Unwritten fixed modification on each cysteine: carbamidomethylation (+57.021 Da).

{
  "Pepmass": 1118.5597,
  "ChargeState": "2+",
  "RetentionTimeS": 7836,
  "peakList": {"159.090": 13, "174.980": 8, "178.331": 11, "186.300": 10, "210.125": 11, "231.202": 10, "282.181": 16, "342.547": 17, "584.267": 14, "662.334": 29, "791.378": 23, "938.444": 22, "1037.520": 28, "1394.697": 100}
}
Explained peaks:
- 662.334: y6
- 791.378: y7
- 938.444: y8
- 1037.520: y9
- 1394.697: y12
- 282.181: b3-H2O
Possible identities: {"VSLENGGNAPFIVFETADIDK": 0.90}
Formula: C100H154N24O34; Precursor mass error: -0.5 ppm; Cleavages seen: 5 of 20; Protein match: Succinate-semialdehyde dehydrogenase (MEDL_68532, A0A8S3VKT0); Protein positions: 288-308; Taxon: Mytilus edulis; Observed mass: 2235.105 Da; Order taken from the database: V1-A9, P10-I12, T16-K21

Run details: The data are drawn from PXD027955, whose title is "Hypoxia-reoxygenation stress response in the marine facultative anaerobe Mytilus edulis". The analysed material came from Mytilus edulis. The sample: material: digestive gland mitochondria; extract: phosphoprotein enrichment; treatment: normoxic control. Proteins were proteolysed with trypsin. What were the spectra measured on? Q Exactive.